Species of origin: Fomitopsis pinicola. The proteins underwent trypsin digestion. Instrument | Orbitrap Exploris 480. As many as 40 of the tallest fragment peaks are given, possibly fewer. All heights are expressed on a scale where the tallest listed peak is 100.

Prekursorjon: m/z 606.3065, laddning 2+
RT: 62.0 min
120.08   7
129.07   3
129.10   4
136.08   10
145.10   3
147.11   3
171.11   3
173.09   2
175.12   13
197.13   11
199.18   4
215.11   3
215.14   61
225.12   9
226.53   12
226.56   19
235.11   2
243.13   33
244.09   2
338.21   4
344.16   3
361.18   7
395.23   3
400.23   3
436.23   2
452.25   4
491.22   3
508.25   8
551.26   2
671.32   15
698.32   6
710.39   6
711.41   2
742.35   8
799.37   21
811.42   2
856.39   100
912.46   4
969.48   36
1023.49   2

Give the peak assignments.
856.39 (y8+), 215.14 (a2+), 969.48 (y9+), 243.13 (b2+), 799.37 (y7+), 671.32 (y5+), 175.12 (y1+), 136.08 (immonium Y), 225.12 (b2-H2O+), 508.25 (y4+), 742.35 (y6+), 120.08 (immonium F), 361.18 (y3+), 338.21 (b3-H2O+), 452.25 (b5-H2O+), 395.23 (b4-H2O+), 491.22 (y4-NH3+), 344.16 (y3-NH3+), 129.07 (internal-GA), 171.11 (internal-IG), 235.11 (internal-AY)

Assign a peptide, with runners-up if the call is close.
{"ELIGGAYFGER": "almost certain"}

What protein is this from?
3-isopropylmalate dehydrogenase (DAEQUDRAFT_749843, A0A165S2W6, Daedalea quercina), residues 139 to 149 (not unique: other genes encoding it, 1).

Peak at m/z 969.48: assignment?
m/z 969.48 represents y9+, namely the last 9 residues (IGGAYFGER), charge 1+.